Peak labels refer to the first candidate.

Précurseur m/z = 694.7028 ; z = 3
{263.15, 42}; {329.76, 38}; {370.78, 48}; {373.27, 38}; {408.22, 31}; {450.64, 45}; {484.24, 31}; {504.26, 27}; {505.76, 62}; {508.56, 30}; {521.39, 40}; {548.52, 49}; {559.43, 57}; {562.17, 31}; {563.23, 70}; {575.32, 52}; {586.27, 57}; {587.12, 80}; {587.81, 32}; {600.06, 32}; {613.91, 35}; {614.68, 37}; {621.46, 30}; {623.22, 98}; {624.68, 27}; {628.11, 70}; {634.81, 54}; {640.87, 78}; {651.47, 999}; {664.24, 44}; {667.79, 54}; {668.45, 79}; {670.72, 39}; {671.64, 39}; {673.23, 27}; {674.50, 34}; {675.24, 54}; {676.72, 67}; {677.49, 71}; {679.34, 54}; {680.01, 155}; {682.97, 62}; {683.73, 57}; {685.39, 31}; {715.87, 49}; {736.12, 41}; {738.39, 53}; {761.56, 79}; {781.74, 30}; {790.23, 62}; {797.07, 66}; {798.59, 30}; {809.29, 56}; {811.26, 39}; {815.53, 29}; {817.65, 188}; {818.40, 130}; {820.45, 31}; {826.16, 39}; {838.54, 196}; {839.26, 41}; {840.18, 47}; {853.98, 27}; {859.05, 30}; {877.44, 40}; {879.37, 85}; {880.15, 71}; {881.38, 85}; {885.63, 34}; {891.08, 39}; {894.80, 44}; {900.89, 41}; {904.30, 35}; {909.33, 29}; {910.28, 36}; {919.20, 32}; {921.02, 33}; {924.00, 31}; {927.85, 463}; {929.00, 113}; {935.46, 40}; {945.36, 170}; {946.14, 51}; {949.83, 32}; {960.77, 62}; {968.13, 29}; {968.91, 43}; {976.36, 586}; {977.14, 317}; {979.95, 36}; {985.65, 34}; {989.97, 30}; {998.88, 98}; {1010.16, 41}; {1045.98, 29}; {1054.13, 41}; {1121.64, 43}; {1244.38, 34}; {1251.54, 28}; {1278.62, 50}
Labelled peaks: 521.39: y4, 562.17: b5, 623.22: b11^2, 651.47: b12^2, 668.45: y5, 815.53: b7, 817.65: y14^2, 838.54: y7, 927.85: y16^2, 976.36: y17^2
Best hit: MPGYLRPETAQGIFLNFK
P(correct): 0.99
Modified residues: none
Chemical formula: C97H148N24O25S
Calculated mass: 2081.0768 Da
Precursor mass error: +4.7 ppm
Matched intensity: 36%
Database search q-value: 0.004
Protein: Glycine--tRNA ligase (GARS1, P41250)
Location: 292-309
Protein's organism: Homo sapiens
Specificity: one end was not made by the enzyme

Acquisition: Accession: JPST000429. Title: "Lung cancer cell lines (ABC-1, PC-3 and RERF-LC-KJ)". The material is from Homo sapiens. Recorded for this sample: strain: ABC-1; material: cells; health: lung adenocarcinoma. Protease used: trypsin. Fragmentation: CID; instrument: LTQ Orbitrap. Fragments were measured at unit resolution, so match them within 0.5 m/z.